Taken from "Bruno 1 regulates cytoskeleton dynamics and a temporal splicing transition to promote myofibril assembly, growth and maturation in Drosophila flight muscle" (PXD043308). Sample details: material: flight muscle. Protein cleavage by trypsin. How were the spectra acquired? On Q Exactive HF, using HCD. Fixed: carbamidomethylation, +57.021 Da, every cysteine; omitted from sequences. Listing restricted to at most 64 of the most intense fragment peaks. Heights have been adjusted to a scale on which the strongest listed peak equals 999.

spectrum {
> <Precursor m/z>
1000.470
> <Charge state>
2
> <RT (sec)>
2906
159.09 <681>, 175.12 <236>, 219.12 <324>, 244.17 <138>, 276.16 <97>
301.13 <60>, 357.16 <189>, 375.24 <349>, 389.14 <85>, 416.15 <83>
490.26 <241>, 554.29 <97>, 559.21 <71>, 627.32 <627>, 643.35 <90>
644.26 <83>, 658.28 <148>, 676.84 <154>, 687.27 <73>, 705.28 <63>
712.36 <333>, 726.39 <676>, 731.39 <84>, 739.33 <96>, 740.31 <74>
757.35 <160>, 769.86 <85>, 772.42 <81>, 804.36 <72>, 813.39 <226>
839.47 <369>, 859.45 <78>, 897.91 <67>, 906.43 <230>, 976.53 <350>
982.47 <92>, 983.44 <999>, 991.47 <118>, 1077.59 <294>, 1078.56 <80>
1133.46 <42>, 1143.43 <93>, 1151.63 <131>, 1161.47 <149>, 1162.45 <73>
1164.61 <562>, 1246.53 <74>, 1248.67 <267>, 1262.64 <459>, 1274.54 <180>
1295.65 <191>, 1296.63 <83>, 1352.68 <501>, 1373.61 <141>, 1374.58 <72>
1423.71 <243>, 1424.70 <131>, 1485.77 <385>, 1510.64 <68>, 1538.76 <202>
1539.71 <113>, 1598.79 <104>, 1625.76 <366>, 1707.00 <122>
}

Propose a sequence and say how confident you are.
STWSDAGMSTHIVHDVTR
Confidence: 99%

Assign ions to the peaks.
[(175.12, "y1"), (276.16, "y2"), (375.24, "y3"), (490.26, "y4"), (627.32, "y5"), (726.39, "y6"), (839.47, "y7"), (976.53, "y8"), (1077.59, "y9"), (1164.61, "y10"), (1295.65, "y11"), (1352.68, "y12"), (676.84, "y12++"), (1423.71, "y13"), (712.36, "y13++"), (1538.76, "y14"), (769.86, "y14++"), (1625.76, "y15"), (813.39, "y15++"), (906.43, "y16++"), (705.28, "b7"), (1161.47, "b11"), (1274.54, "b12"), (1373.61, "b13"), (897.91, "y16-NH3++"), (357.16, "b3-H2O"), (559.21, "b5-H2O"), (687.27, "b7-H2O"), (991.47, "p-H2O++"), (159.09, "immonium W")]

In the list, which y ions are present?
y1, y2, y3, y4, y5, y6, y7, y8, y9, y10, y11, y12, y13, y14, y15 and y16.

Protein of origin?
Bent, isoform F (bt, D1YSG0), residues 5709 to 5726.